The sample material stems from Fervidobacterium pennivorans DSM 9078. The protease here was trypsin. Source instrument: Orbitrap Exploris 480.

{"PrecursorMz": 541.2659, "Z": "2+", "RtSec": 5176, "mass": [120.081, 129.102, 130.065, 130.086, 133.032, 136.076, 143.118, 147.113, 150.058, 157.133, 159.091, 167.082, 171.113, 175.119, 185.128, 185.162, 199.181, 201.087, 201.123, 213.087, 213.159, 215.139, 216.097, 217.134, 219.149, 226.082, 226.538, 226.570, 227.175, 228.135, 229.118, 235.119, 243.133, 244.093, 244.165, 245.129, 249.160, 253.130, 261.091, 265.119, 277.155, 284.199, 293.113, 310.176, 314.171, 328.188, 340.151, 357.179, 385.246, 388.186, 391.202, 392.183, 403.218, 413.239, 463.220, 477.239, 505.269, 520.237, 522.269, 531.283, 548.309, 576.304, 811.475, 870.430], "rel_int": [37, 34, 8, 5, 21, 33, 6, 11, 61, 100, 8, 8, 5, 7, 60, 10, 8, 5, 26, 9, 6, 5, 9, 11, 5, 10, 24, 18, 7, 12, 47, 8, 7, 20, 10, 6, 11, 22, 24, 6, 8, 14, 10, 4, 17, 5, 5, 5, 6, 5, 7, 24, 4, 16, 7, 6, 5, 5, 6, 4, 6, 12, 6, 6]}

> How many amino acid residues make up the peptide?
9 residues long.

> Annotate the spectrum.
y1: 150.06
b2: 185.13
b3: 284.20
b4: 413.24
b5: 576.30
y2-H2O: 261.09
a2: 157.13
a4: 385.25
a5: 548.31
internal LNE: 357.18
internal VEY: 392.18
internal IVEY: 505.27
internal EYLN: 520.24
immonium Y: 136.08

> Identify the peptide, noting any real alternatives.
AIVEYLNEM (prob. 98%)

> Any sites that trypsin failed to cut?
None present.

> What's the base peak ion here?
What appears at m/z 157.133 is a2, namely the first 2 residues (AI), charge 1+, minus CO.